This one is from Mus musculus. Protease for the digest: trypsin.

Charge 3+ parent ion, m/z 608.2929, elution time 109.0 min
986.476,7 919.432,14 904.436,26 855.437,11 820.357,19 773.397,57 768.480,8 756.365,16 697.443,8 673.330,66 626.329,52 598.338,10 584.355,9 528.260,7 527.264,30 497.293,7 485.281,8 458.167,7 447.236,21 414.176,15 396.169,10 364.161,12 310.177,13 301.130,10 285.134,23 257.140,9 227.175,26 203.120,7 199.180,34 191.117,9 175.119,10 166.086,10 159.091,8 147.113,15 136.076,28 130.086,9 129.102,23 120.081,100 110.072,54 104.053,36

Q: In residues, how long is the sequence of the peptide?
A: Residues: 14.

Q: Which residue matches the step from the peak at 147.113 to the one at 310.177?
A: The separation is 163.064, consistent with tyrosine (Y) at residue mass 163.063.

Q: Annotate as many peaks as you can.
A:
147.113 → y1 +K
310.177 → y2 +Y
447.236 → y3 +H
673.330 → y5 +PE
820.357 → y6 +M[+15.9949]
919.432 → y7 +V
285.134 → b2 +HF
414.176 → b3 +E
527.264 → b4 +L
626.329 → b5 +V
773.397 → b6 +F
904.436 → b7 +M
129.102 → y1-18
130.086 → y1-17
756.365 → y6-64
855.437 → y7-64
986.476 → y8-64
396.169 → b3-18
257.140 → a2
598.338 → a5
301.130 → HY internal
364.161 → PEH internal
104.053 → imm(M)
110.072 → imm(H)
120.081 → imm(F)
136.076 → imm(Y)

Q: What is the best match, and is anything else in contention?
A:
  HFELVFMVM[+15.9949]PEHYK (99%)

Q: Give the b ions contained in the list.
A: b2, b3, b4, b5, b6 and b7.